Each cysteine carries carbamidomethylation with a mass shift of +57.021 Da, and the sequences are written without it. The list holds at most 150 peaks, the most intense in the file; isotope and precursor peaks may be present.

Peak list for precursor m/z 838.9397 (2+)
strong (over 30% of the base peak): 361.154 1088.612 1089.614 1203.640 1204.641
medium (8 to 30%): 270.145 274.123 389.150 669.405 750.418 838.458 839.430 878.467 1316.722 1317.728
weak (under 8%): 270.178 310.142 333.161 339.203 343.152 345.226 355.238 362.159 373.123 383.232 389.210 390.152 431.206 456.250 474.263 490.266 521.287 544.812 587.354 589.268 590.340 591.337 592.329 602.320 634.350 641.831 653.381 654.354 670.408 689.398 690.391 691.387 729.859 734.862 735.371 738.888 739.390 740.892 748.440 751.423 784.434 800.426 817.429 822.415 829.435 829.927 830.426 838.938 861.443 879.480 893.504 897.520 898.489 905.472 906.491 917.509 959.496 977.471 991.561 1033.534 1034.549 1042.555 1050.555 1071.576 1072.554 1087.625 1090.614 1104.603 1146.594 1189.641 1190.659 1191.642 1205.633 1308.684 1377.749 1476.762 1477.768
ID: SLCIDPLQYLEVAR
Confidence in the match: firm, 99%
Chemical formula: C74H121N19O23S
Mass error: +2.7 ppm
Matched intensity: 68%
Observed mass: 1675.865 Da
Order not shown by the fragments: S1-L2, V12-R14
Labelled peaks:
| m/z | ion |
|---|---|
| 345.226 | y3 +VAR |
| 474.263 | y4 +E |
| 587.354 | y5 +L |
| 750.418 | y6 +Y |
| 878.467 | y7 +Q |
| 991.561 | y8 +L |
| 1088.612 | y9 +P |
| 544.812 | y9++ |
| 1203.640 | y10 +D |
| 602.320 | y10++ |
| 1316.722 | y11 +I |
| 1476.762 | y12 +C |
| 738.888 | y12++ |
| 361.154 | b3 +SLC |
| 589.268 | b5 +ID |
| 456.250 | y4-H2O |
| 861.443 | y7-NH3 |
| 1071.576 | y9-NH3 |
| 333.161 | a3 |
| 838.938 | precursor++ |
| 274.123 | internal-LC |
| 339.203 | internal-PLQ |
| 389.150 | internal-CID |
| 362.159 | b3 13C |
| 390.152 | internal-CID 13C |
| 739.390 | y12++ 13C |
| 751.423 | y6 13C |
| 1089.614 | y9 13C |
| 1090.614 | y9 13C2 |
| 1204.641 | y10 13C |
| 1317.728 | y11 13C |
| 1477.768 | y12 13C |

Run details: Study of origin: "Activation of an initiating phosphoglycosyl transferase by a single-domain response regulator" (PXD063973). Species sampled: Myxococcus xanthus DK 1622. Sample details: strain: DK1622 background; material: cells. Enzyme used for proteolysis: trypsin. MS/MS on Orbitrap Exploris 480, fragmentation by HCD.